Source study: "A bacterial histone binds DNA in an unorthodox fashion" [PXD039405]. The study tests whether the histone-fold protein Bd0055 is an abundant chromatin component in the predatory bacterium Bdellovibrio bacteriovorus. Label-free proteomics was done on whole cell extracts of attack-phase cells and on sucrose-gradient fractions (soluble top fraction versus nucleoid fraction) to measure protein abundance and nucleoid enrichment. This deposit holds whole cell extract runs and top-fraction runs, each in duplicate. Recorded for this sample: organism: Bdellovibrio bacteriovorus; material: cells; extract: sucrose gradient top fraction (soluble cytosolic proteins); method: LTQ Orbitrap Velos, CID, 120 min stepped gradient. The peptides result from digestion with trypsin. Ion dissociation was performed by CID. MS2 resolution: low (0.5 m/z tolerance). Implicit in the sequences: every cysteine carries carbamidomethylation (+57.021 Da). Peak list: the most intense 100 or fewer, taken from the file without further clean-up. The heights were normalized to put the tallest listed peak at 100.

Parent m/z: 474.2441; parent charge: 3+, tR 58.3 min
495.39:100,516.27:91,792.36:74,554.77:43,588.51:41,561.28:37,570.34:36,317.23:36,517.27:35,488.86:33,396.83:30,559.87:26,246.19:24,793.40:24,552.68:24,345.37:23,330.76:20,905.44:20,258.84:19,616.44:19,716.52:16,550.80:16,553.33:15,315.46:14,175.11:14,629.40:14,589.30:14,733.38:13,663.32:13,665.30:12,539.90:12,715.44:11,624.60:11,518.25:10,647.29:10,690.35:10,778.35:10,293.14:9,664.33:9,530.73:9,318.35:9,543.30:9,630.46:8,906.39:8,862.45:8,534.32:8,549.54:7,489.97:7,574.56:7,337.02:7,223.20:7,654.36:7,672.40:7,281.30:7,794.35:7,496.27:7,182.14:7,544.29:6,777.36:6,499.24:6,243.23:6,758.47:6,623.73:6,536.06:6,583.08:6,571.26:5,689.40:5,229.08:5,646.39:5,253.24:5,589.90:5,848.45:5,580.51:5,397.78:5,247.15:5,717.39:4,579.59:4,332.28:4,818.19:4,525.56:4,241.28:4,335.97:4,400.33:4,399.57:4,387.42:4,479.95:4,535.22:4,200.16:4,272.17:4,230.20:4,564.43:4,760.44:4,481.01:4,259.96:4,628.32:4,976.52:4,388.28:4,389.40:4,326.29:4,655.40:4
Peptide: KNQYEEIAQAAR (99%)
Mods: none; Chemical formula: C60H97N19O21; Mass error: -0.1 ppm; Precursor neutral mass: 1419.710 Da
Ion assignments: 516.27 is y_5 | 792.36 is b_6 | 588.51 is b_10²⁺ | 317.23 is y_3 | 517.27 is y_5 isotope | 488.86 is b_8²⁺ | 396.83 is b_6²⁺ | 246.19 is y_2 | 793.40 is b_6 isotope | 552.68 is b_9²⁺ | 905.44 is b_7 | 258.84 is y_5²⁺ or b_4-H2O²⁺ | 315.46 is y_6²⁺ | 175.11 is y_1 | 629.40 is y_6 | 663.32 is b_5 | 647.29 is y_11²⁺ | 906.39 is b_7 isotope | 534.32 is b_4 | 499.24 is y_5-NH3 | 243.23 is b_2 | 758.47 is y_7 | 589.90 is y_10²⁺ | 976.52 is b_8